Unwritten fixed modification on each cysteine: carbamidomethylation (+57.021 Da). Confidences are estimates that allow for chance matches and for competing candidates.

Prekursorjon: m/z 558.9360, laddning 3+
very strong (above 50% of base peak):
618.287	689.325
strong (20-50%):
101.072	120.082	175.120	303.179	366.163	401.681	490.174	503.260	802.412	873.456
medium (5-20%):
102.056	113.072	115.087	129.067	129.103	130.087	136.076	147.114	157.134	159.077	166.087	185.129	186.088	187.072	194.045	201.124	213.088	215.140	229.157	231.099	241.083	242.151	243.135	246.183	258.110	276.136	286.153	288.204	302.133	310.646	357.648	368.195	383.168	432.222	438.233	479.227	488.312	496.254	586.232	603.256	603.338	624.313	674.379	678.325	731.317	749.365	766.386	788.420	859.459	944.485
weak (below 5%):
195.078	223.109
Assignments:
175.120 → y1
303.179 → y2
432.222 → y3
503.260 → y4
618.287 → y5
689.325 → y6
802.412 → y7
944.485 → y9
490.174 → b4
603.256 → b5
731.317 → b6
286.153 → y2-NH3
586.232 → b5-NH3
157.134 → int(AI-CO)
159.077 → int(AS)
185.129 → int(AI)
187.072 → int(AD)
201.124 → int(SL)
242.151 → int(LQ)
258.110 → int(EQ)
101.072 → imm Q
102.056 → imm E
Call: [+43.0058]-QCASLQAAIADAEQR [firm, 99%]
Calculated monoisotopic mass: 1673.7791 Da | Intensity explained: 53% | Organism: Homo sapiens | Precursor neutral mass: 1673.786 Da

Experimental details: Sample source (organism): Homo sapiens. Experimental condition: material: saliva; clinical group: healthy; fraction: 1. Digestion enzyme: trypsin. Fragmentation mode: HCD.